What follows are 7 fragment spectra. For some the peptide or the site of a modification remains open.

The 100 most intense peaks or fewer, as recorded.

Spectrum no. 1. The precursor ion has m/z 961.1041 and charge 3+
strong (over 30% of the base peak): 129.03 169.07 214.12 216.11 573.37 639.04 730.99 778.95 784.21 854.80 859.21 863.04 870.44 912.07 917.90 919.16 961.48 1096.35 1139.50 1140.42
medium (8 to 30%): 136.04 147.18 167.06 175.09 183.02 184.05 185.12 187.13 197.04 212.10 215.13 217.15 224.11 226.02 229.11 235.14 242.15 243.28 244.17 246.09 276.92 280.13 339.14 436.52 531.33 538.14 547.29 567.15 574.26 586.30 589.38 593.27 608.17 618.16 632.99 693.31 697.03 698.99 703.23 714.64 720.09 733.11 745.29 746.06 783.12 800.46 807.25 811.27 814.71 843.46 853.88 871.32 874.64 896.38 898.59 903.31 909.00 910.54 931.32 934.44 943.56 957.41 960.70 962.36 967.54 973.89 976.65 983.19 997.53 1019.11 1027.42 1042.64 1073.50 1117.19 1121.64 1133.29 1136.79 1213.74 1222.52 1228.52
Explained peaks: 175.09 (y1+ +R), 246.09 (y2+ +A), 573.37 (y5+ +PTE), 870.44 (y8+ +SPL), 1042.64 (y10+ +GD), 1139.50 (y11+ +P), 912.07 (y17++), 1228.52 (y22++), 242.15 (b2+ +QI), 339.14 (b3+ +P), 593.27 (b5+ +SS(ph)), 931.32 (b8+ +PLQ), 224.11 (b2-H2O+), 957.41 (b18-H3PO4++), 214.12 (a2+), 1096.35 (y20++ or y21-H3PO4++), 871.32 (y8+ 13C), 1140.42 (y11+ 13C)
Sequence: QIPSS(ph)PLQQPAS(ph)PNHPGDSPLPTEAR
Estimated probability: 0.75
Lower-ranked matches: QIPS(ph)SPLQQPAS(ph)PNHPGDSPLPTEAR, probability 0.20

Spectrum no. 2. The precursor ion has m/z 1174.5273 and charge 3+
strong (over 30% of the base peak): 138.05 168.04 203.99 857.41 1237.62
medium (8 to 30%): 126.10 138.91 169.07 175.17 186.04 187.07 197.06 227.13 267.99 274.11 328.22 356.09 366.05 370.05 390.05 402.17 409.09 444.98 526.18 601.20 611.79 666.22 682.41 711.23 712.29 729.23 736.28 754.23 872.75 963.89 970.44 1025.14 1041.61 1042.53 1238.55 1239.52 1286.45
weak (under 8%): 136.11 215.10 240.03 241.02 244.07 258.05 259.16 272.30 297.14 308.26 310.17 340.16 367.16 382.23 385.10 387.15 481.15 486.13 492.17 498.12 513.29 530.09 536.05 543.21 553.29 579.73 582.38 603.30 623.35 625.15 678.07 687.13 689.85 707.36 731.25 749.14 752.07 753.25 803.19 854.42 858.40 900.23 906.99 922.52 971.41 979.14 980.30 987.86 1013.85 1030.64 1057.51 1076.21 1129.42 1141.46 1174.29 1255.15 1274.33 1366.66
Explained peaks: none made
Sequence: none found

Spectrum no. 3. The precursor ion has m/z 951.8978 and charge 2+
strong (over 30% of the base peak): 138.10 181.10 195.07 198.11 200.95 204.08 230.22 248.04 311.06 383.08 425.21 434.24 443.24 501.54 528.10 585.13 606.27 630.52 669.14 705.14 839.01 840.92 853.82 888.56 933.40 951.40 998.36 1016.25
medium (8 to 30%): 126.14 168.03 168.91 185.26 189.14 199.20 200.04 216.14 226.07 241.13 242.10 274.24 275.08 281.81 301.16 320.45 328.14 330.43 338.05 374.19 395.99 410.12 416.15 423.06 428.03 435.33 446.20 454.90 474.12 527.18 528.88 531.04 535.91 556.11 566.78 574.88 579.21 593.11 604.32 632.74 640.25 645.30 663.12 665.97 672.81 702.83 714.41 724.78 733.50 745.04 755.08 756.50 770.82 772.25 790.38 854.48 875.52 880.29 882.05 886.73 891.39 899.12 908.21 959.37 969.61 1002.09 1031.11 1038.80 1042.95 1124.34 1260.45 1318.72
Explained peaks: none made
Sequence: no reliable match

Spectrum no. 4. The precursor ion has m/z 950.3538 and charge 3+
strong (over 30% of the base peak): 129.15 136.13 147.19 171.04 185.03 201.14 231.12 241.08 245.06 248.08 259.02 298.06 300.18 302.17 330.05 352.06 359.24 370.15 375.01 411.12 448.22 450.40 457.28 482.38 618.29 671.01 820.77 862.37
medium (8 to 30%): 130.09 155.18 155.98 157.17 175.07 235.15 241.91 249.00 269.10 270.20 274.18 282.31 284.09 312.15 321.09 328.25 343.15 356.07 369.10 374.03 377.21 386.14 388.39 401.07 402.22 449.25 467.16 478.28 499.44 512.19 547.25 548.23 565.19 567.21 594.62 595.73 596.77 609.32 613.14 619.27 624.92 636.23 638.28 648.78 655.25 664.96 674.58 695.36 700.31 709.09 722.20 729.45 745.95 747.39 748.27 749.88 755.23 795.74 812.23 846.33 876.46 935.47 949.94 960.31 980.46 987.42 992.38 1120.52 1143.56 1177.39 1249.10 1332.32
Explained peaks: 147.19 (y1+ +K), 248.08 (y2+ +T), 377.21 (y3+ +E), 448.22 (y4+ +A), 547.25 (y5+ +V), 274.18 (y5++), 618.29 (y6+ +A), 747.39 (y7+ +E), 876.46 (y8+ +E), 1120.52 (y10+ +DE), 1177.39 (y11+ +G), 185.03 (b2+ +AL), 300.18 (b3+ +D), 129.15 (y1-H2O+), 231.12 (y2-NH3+), 157.17 (a2+), 987.42 (b16++ or y9-H2O+), 449.25 (y4+ 13C), 619.27 (y6+ 13C)
Sequence: ALDIS(ph)LS(ph)S(ph)EEEEEGDEEEAVAETK
Estimated probability: 0.98
Calculated monoisotopic mass: 2848.0389 Da

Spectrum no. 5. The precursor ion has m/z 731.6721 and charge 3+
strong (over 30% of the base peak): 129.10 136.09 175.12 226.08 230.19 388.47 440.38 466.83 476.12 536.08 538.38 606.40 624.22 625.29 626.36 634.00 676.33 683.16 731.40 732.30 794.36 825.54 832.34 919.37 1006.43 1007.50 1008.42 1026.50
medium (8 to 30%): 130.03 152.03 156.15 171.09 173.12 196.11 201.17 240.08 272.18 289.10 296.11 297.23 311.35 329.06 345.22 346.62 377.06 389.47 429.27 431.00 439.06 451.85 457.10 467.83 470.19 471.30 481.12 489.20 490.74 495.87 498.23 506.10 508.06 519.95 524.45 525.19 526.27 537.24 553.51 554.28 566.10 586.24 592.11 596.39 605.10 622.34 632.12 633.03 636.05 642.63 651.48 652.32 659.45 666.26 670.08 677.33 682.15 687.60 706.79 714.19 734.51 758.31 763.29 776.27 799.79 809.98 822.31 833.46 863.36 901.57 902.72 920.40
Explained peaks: none made
Sequence: no confident match

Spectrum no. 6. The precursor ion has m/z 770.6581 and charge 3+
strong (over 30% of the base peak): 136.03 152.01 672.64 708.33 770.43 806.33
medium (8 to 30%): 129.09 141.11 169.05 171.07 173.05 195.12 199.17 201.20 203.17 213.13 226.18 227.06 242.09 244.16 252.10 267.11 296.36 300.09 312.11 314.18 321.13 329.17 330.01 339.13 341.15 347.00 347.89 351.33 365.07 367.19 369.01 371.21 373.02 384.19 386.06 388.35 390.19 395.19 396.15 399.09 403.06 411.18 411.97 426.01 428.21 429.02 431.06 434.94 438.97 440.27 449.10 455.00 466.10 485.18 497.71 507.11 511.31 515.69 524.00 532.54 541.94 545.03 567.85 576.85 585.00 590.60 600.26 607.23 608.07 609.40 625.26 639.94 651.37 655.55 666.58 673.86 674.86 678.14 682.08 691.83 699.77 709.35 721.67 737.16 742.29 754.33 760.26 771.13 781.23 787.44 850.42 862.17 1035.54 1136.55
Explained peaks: 244.16 (y2+ +PK), 411.18 (y3+ +S(ph)), 806.33 (y7+), 1035.54 (y10+ +SAA), 1136.55 (y11+ +T), 252.10 (b2+ +NH), 339.13 (b3+ +S), 384.19 (y4-H3PO4+), 850.42 (y9-H3PO4+), 321.13 (b3-H2O+), 672.64 (b12-H2O++), 682.08 (b12++ or b6-H2O+)
Sequence: NHSPS(ph)PPVT(ph)PTSAAPNLAS(ph)PK
Estimated probability: 0.55
Lower-ranked matches: NHS(ph)PS(ph)PPVTPTSAAPNLAS(ph)PK, probability 0.30; NHS(ph)PSPPVT(ph)PTSAAPNLAS(ph)PK, probability 0.10

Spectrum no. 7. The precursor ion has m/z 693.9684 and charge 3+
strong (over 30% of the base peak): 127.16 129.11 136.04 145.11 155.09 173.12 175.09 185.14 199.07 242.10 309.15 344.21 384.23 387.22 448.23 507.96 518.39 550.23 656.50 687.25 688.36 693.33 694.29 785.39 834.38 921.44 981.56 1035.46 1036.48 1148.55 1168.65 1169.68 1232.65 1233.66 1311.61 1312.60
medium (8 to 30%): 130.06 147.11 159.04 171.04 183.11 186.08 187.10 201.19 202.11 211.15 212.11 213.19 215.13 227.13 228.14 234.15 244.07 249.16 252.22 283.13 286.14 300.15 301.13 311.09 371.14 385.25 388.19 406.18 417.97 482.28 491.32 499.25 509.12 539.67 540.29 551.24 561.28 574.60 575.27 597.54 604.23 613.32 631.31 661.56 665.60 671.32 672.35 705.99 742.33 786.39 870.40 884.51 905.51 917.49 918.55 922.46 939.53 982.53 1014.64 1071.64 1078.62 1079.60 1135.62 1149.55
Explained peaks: 175.09 (y1+ +R), 387.22 (y3+ +PD), 550.23 (y4+ +Y), 687.25 (y5+ +H), 344.21 (y5++), 834.38 (y6+ +F), 921.44 (y7+ +S), 1035.46 (y8+ +N), 518.39 (y8++), 1148.55 (y9+ +L), 1311.61 (y10+ +Y), 656.50 (y10++), 705.99 (y11++ +V), 173.12 (b2+ +TA), 905.51 (y15-H3PO4++), 155.09 (b2-H2O+), 242.10 (b3-H2O+), 371.14 (b4-H2O+), 671.32 (b7-H3PO4+), 145.11 (a2+), 417.97 (b8-H3PO4++ or y6++), 661.56 (p-H3PO4+++), 136.04 (imm. Y), 388.19 (y3+ 13C), 551.24 (y4+ 13C), 688.36 (y5+ 13C), 1036.48 (y8+ 13C), 1149.55 (y9+ 13C), 1312.60 (y10+ 13C)
Sequence: TASES(ph)NVYLNSFHYPDR
Estimated probability: 0.55
Lower-ranked matches: TAS(ph)ESNVYLNSFHYPDR, probability 0.40

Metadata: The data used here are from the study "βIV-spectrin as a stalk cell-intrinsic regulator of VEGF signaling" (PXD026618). The analysed material came from Mus musculus. For these measurements the instrument was Orbitrap Fusion Lumos. Fragments were measured at unit resolution, so match them within 0.5 m/z.